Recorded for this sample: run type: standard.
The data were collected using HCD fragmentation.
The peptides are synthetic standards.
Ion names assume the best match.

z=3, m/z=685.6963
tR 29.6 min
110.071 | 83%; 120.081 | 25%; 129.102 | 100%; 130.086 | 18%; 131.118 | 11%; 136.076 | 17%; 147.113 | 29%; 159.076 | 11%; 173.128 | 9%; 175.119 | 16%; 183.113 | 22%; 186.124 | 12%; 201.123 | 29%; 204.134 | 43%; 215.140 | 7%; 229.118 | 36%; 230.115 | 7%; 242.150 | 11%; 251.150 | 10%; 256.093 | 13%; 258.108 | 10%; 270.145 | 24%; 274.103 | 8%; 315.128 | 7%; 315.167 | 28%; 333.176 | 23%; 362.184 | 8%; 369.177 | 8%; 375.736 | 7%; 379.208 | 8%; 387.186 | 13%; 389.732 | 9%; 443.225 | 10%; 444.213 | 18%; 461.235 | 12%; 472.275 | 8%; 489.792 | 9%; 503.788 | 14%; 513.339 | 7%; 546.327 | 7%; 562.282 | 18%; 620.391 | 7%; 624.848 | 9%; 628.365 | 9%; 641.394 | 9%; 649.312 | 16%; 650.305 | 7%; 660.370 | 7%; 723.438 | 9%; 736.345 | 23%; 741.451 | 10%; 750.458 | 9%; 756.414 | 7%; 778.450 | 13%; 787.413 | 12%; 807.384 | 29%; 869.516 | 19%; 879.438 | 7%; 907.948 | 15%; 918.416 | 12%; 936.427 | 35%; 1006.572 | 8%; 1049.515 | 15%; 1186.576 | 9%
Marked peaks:
y1-H2O: 129.102
H immonium: 110.071
y2: 204.134
b2: 229.118
y9: 936.427
y1: 147.113
a2: 201.123
y8: 807.384
y3-H2O: 315.167
y7: 736.345
y3: 333.176
b8: 869.516
y1-NH3: 130.086
y4-NH3: 444.213
y5: 562.282
y6: 649.312
y10: 1049.515
b9 2+: 503.788
b4: 387.186
internal DTG-H2O: 256.093
y2-H2O: 186.124
y4: 461.235
y9-H2O: 918.416
internal TG: 159.076
internal LQ: 242.150
internal HL: 251.150
y4-H2O: 443.225
b7: 741.451
internal QE: 258.108
b7-H2O: 723.438
b11 2+: 624.848
y11: 1186.576
b6: 628.365
internal DTG: 274.103
internal LQH: 379.208
b9: 1006.572
b4-H2O: 369.177
internal TQ: 230.115
internal QEG: 315.128
b12 2+: 660.370
Best hit: LDTGLKLQHLEASSTQEGK (prob. 0.99)
Modified residues: none | Molecular formula: C87H147N25O32 | Precursor error: +1.3 ppm | Explained intensity: 74% | Backbone bonds with an ion: 15 of 18 | Neutral mass: 2054.067 Da